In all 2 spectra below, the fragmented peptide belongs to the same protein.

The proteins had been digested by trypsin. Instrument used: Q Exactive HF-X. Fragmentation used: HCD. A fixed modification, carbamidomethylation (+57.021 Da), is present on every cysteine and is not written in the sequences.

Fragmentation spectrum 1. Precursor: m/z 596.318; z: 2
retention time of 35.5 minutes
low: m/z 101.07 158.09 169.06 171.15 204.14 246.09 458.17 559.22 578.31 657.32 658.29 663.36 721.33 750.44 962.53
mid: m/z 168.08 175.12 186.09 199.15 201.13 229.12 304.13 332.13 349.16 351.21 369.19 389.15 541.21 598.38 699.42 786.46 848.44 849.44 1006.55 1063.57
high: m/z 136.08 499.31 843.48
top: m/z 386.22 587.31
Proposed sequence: QGYGSTVIPNR
Match confidence: 99%
Other candidates: n/a
Explained peaks:
386.22 y3
587.31 precursor-H2O++
843.48 y8
499.31 y4
136.08 imm(Y)
201.13 int TV
598.38 y5
699.42 y6
389.15 b4-NH3
332.13 b3-NH3
1006.55 y9
168.08 b2-H2O
786.46 y7
186.09 b2
349.16 b3
369.19 y3-NH3
175.12 y1
1063.57 y10
101.07 a1
158.09 a2
169.06 b2-NH3

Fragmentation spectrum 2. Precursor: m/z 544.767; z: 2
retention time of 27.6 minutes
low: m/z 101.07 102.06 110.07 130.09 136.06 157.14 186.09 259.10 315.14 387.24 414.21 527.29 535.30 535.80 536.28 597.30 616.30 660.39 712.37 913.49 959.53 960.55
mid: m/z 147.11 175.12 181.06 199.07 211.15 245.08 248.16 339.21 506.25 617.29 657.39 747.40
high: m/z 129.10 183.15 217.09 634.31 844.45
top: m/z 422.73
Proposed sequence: DEPIQEETK
Match confidence: 99%
Other candidates: n/a
Explained peaks:
422.73 y7++
844.45 y7
217.09 a2
129.10 y1-H2O
634.31 y5
183.15 int PI-CO
245.08 b2
747.40 y6
248.16 y2
147.11 y1
617.29 y5-NH3
211.15 int PI
506.25 y4
339.21 int PIQ
616.30 y5-H2O
102.06 imm(E)
597.30 int PIQEE
414.21 y7-NH3++
130.09 y1-NH3
259.10 int EE
101.07 imm(Q)

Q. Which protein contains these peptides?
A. DNA-directed RNA polymerase subunit beta (rpoB, A0A1D2JV75, Brochothrix thermosphacta).

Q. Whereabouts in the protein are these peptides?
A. QGYGSTVIPNR (156-166), DEPIQEETK (1176-1184).

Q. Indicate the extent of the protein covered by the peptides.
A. The peptides include 20 of the 1186 residues of the protein (2%).